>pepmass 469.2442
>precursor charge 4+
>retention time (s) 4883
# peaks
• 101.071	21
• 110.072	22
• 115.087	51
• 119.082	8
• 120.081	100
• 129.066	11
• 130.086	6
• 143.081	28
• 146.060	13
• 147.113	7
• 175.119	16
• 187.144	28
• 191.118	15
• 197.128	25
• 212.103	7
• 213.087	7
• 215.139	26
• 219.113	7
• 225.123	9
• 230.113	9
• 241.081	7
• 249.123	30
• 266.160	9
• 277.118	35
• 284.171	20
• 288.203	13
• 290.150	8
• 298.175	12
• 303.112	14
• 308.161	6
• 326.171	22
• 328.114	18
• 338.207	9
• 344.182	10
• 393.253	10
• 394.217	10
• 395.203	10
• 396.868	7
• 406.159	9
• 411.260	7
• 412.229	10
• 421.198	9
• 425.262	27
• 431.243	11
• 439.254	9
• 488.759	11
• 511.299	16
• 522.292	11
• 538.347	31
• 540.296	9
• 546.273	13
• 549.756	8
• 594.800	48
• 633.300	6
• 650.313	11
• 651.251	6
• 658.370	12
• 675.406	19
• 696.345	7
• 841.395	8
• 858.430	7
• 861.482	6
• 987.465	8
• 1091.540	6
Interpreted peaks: 175.119 -> y1 +R, 288.203 -> y2 +L, 425.262 -> y3 +H, 538.347 -> y4 +L, 675.406 -> y5 +H, 338.207 -> y5++, 861.482 -> y6 +W, 431.243 -> y6++, 488.759 -> y7++ +D, 1091.540 -> y8 +D, 546.273 -> y8++, 594.800 -> y9++ +P, 396.868 -> y9+++, 344.182 -> b3 +ELT, 650.313 -> y10-NH3++, 225.123 -> b2-H2O, 439.254 -> b4-H2O, 215.139 -> a2, 328.114 -> int(PDD), 651.251 -> int(PDDWH), 101.071 -> imm Q, 110.072 -> imm H
Peptide call: ELTITQPDDWHLHLR, probability 0.99
PTMs: none
Elemental formula: C84H128N24O25
Precursor mass error: -0.3 ppm
Cleavages seen: 10 of 14
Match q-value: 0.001
Organism: Arabidopsis thaliana
Measured neutral mass: 1872.948 Da
Stretches of unproven order: E1-T3, I4-Q6

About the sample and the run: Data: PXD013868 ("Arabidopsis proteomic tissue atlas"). Sample: Arabidopsis thaliana. Conditions of this sample: strain: Columbia-0; genotype: wild type. The digesting enzyme was trypsin. Instrument and fragmentation method: Q Exactive HF, HCD.